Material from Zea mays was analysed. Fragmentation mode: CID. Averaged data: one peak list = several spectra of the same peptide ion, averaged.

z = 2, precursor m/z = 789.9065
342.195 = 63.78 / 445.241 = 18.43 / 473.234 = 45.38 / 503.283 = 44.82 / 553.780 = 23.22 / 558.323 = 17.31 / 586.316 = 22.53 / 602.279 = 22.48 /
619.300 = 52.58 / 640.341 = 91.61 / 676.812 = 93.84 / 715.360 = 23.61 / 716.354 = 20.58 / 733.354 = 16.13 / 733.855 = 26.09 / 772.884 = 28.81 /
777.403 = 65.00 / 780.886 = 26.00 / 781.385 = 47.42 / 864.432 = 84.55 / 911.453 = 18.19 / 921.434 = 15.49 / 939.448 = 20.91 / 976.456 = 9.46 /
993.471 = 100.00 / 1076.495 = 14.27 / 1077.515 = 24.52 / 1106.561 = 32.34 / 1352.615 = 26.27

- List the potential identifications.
  LIDMIESHHTNLR, 0.99

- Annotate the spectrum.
  993.471 (y8), 676.812 (y11(2+)), 640.341 (y5), 864.432 (y7), 777.403 (y6), 342.195 (b3), 619.300 (y10(2+)), 781.385 (precursor-NH3(2+)), 473.234 (b4), 503.283 (y4), 1106.561 (y9), 1352.615 (y11), 733.855 (y12(2+) isotope), 780.886 (precursor-H2O(2+)), 715.360 (b6), 553.780 (y9(2+)), 586.316 (b5), 939.448 (b8), 716.354 (b6 isotope), 445.241 (a4), 911.453 (a8), 558.323 (a5), 733.354 (y12(2+)), 921.434 (b8-H2O), 1076.495 (b9), 976.456 (y8-NH3)

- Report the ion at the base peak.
  The m/z 993.471 peak is y8, meaning the last 8 residues (ESHHTNLR), charge 1+.

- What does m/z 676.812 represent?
  m/z 676.812 is due to y11(2+), that is, the last 11 residues (DMIESHHTNLR), charge 2+.